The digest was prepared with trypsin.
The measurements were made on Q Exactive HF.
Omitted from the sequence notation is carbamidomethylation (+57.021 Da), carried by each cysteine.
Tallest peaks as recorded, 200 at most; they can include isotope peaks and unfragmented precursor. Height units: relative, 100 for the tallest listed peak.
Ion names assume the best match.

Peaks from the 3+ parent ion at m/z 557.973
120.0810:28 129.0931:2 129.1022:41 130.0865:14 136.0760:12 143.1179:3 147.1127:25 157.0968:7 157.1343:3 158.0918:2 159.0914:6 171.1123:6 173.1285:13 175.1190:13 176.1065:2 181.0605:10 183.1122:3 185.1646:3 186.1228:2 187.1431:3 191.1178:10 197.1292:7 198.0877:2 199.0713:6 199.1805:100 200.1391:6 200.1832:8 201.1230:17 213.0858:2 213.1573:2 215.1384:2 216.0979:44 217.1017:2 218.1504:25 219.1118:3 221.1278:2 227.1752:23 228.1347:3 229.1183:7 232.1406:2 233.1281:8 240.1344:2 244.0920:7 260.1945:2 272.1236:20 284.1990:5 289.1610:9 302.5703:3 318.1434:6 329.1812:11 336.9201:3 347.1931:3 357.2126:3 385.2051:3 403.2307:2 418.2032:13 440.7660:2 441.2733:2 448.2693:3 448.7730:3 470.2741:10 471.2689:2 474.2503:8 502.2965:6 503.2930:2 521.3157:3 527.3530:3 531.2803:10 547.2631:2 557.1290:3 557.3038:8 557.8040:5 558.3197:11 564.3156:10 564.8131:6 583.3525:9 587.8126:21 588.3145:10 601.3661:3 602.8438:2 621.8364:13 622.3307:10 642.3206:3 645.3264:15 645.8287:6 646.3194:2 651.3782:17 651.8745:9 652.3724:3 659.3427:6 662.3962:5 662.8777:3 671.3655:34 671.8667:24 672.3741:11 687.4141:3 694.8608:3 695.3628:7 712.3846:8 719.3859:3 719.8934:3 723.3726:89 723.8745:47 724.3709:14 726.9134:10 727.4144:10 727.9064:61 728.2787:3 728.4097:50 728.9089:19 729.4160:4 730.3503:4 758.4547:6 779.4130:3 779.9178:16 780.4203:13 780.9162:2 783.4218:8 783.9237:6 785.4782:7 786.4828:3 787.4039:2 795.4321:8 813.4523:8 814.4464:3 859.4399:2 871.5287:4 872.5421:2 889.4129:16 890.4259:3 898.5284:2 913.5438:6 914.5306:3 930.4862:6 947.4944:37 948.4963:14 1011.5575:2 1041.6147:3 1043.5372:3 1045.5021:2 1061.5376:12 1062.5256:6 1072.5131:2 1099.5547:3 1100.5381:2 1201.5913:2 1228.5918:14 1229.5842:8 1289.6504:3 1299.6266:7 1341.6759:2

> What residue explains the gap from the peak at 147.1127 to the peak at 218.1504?
Taking the difference yields 71.0377, in agreement with alanine (A), residue mass 71.0371.

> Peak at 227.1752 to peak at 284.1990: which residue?
The match is glycine (G): gap 57.0238, residue mass 57.0215.

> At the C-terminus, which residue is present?
K, lysine.

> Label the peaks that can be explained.
120.0810 imm. F, 129.1022 y1-H2O, 130.0865 y1-NH3, 143.1179 int(IG-CO), 147.1127 y1, 157.0968 int(GV), 171.1123 int(IG), 199.1805 a2, 200.1391 y2-H2O, 200.1832 a2 isotope, 201.1230 y2-NH3, 218.1504 y2, 227.1752 b2, 228.1347 int(LN), 229.1183 int(DL), 272.1236 int(GVD), 284.1990 b3, 329.1812 y3-H2O, 347.1931 y3, 385.2051 int(IGVD), 474.2503 y8(2+), 587.8126 y10(2+), 588.3145 y10(2+) isotope, 645.3264 y11(2+), 645.8287 y11(2+) isotope, 694.8608 y12(2+), 723.3726 y13(2+), 723.8745 y13(2+) isotope, 724.3709 y13(2+) 2nd isotope, 730.3503 int(PARFEE), 779.4130 y6, 779.9178 y14(2+), 780.4203 y14(2+) isotope, 780.9162 y14(2+) 2nd isotope, 947.4944 y8, 948.4963 y8 isotope, 1043.5372 y9-H2O, 1061.5376 y9, 1289.6504 y11

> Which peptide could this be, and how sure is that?
IIGVDLNPARFEEAK (prob. 0.99)

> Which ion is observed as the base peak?
m/z 199.1805 is assigned as a2, that is, the first 2 residues (II), charge 1+, minus CO.

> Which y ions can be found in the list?
y1, y2, y3, y6, y8, y9, y10, y11, y12, y13 and y14.

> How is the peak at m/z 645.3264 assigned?
m/z 645.3264, ion y11(2+), the last 11 residues (DLNPARFEEAK), charge 2+.

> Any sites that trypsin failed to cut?
No cut occurred after R10, so the count is 1.